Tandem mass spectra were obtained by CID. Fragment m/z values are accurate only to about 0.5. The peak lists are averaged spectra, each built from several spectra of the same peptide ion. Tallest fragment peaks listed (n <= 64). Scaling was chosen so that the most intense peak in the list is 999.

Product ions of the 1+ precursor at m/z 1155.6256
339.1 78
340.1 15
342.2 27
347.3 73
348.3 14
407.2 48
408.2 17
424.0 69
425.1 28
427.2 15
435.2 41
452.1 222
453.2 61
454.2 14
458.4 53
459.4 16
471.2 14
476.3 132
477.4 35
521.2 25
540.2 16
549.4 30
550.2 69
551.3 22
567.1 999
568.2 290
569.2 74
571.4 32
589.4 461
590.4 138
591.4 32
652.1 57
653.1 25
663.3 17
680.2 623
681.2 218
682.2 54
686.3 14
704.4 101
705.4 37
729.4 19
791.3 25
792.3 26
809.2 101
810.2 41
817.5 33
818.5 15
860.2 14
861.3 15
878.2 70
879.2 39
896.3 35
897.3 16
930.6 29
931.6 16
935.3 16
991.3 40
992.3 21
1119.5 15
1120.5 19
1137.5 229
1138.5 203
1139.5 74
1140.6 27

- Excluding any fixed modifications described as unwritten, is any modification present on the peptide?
  Yes. What should be reported: cyclisation to pyroglutamate on Q1.

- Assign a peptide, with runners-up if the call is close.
  Q(pyro)NLLDIESLK (confidence 99%)

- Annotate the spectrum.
  476.3 -> y4; 589.4 -> y5; 704.4 -> y6; 452.1 -> b4; 567.1 -> b5; 680.2 -> b6; 809.2 -> b7; 1137.5 -> prec-H2O; 453.2 -> b4 iso1; 477.4 -> y4 iso1; 568.2 -> b5 iso1; 590.4 -> y5 iso1; 681.2 -> b6 iso1; 705.4 -> y6 iso1; 810.2 -> b7 iso1